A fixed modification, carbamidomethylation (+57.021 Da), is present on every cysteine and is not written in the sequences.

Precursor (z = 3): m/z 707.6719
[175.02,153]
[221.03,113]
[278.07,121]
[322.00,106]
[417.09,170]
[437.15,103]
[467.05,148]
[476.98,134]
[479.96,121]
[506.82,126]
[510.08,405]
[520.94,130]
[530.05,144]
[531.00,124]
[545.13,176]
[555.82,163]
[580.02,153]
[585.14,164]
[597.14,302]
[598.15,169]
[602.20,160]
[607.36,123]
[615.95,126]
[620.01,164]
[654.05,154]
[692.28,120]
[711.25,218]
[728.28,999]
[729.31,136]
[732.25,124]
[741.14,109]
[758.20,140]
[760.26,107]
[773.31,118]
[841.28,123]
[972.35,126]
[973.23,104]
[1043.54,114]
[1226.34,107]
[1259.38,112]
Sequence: SDLTNAIFTDAMLMSSTFR (prob. 99%)
Chemical formula: C91H145N23O31S2 | Monoisotopic mass: 2119.9918 Da | Share of listed intensity explained: 53% | Protein's organism: Trichodesmium erythraeum | Residues whose order the peaks leave open: S1-T4, N5-A6, I7-F8, S16-T17
Interpreted peaks: 175.02 = y1, 322.00 = y2, 510.08 = y4, 597.14 = y5, 728.28 = y6, 841.28 = y7, 972.35 = y8, 1043.54 = y9, 580.02 = y10^2, 1259.38 = y11, 760.26 = y13^2, 417.09 = b4, 602.20 = b6, 711.25 = y6-NH3, 585.14 = b6-NH3, 729.31 = y6 13C

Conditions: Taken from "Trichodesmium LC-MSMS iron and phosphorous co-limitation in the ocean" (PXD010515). Organism of origin: Trichodesmium erythraeum IMS101. The protein sample was treated with trypsin for digestion. These spectra were measured on Orbitrap Fusion. Fragments were measured at unit resolution, so match them within 0.5 m/z.